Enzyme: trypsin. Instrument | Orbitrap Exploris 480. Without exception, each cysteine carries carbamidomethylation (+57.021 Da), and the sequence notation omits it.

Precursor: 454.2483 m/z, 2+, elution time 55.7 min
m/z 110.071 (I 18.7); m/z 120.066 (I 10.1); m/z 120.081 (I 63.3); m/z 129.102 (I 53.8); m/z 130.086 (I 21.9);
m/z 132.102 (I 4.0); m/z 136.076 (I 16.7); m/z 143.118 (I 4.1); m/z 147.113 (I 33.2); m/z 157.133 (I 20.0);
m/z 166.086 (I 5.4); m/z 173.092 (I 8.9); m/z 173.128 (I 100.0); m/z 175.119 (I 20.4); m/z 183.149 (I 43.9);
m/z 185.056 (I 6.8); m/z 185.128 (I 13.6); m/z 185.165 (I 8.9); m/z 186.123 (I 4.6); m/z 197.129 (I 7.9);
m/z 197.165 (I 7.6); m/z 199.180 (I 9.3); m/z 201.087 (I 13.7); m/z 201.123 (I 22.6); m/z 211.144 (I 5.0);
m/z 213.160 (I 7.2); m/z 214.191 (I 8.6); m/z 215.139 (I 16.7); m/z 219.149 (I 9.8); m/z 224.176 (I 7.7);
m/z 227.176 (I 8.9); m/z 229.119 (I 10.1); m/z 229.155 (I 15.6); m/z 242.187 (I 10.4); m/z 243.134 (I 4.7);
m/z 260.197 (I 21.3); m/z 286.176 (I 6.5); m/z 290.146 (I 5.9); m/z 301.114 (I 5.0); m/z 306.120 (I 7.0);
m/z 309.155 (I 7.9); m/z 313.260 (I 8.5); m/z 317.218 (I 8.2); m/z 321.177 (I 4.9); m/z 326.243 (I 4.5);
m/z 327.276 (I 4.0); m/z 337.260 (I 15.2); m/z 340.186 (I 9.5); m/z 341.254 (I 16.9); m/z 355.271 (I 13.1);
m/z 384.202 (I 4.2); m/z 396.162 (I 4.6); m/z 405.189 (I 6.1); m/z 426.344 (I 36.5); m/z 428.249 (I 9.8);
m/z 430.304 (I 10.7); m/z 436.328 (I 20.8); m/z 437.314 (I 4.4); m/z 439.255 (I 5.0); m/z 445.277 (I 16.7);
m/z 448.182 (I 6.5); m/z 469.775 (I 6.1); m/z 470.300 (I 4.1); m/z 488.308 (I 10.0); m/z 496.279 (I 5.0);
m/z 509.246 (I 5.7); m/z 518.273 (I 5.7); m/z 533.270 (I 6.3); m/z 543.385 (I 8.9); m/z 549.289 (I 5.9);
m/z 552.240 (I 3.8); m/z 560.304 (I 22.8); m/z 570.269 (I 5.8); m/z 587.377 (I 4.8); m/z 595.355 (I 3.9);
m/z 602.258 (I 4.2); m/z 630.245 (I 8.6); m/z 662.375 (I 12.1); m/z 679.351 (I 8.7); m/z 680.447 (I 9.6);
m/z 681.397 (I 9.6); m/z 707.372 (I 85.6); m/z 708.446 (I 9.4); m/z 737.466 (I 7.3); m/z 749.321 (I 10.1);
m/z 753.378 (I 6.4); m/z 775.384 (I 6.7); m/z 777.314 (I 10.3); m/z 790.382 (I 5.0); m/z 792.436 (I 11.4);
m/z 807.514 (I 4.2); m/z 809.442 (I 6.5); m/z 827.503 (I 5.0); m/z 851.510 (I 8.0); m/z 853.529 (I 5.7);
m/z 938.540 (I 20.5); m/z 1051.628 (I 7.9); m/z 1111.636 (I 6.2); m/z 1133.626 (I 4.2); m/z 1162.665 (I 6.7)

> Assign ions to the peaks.
immonium F: 120.081
y1-H2O: 129.102
y1-NH3: 130.086
y1: 147.113
a2: 173.128
b2: 201.123
y2-H2O: 242.187
y2: 260.197
internal-DQG: 301.114
y3: 317.218
y4-NH3: 428.249
y4: 445.277
internal-FDQG: 448.182
y5: 560.304
y6: 707.372

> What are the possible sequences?
SLFDQGLK
P(correct): 99%
Alternatives: none

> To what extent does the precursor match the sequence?
+1.1 ppm, based on a calculated m/z of 454.2478.

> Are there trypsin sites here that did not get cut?
It has none.